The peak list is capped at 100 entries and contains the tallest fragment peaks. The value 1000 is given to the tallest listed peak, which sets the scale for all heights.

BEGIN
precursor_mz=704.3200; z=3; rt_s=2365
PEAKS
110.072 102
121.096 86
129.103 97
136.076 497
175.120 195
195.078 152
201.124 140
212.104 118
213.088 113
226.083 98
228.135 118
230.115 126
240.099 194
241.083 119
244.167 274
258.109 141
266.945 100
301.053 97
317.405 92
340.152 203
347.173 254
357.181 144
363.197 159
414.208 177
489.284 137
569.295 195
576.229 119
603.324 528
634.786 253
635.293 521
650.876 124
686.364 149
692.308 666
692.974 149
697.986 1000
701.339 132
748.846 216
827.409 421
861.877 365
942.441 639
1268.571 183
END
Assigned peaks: H immonium at 110.072, Y immonium at 136.076, y1 at 175.120, a2 at 230.115, b2-H2O at 240.099, b2-NH3 at 241.083, b2 at 258.109, y7^2+ at 414.208, y4 at 489.284, y5 at 603.324, y10^2+ at 634.786, y11^2+ at 692.308, y12^2+ at 748.846, y7 at 827.409, y14-H2O^2+ at 861.877, y8 at 942.441, y10 at 1268.571
Leading candidate: QELN[Deamidated]ELDYYDSHNVNTR [very likely, 95%]
PTMs: deamidation on N4 | Formula: C89H131N25O35 | Precursor error: +6.7 ppm | Matched intensity: 52% | Protein match: Alpha-actinin-4 (ACTN4, O43707) | Protein positions: 478-494 | Taxon: Homo sapiens

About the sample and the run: Source species: Homo sapiens. The technique used to fragment the peptides was HCD.